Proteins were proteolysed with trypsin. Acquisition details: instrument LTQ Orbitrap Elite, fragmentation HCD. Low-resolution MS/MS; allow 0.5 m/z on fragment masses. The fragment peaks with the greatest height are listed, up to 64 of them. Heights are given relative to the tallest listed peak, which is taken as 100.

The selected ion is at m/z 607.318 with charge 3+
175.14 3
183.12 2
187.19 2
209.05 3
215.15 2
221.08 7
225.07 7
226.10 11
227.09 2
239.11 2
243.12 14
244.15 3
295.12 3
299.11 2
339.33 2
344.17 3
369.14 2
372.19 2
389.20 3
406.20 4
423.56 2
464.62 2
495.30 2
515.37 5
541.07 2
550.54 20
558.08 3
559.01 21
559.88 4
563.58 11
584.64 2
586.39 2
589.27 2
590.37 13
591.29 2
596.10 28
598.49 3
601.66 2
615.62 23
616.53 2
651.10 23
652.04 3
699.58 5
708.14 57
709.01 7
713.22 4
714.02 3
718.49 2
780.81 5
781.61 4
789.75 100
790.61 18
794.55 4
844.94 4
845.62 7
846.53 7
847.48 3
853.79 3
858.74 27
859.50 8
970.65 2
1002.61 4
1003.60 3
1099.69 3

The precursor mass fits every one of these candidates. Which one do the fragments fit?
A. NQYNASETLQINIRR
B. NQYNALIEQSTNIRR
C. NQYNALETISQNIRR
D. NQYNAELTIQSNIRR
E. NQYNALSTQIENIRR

NQYNALSTQIENIRR (E). b and y ions matched: 10 for A, 12 for B, 12 for C, 11 for D and 14 for E.

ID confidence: 99%
Fragment ions:
mz,ion
789.75,y13++
708.14,y12++
615.62,y10++
651.10,y11++
559.01,y9++
243.12,b2+
226.10,b2-NH3+
225.07,b2-H2O+
515.37,y8++
406.20,b3+
175.14,y1+
389.20,b3-NH3+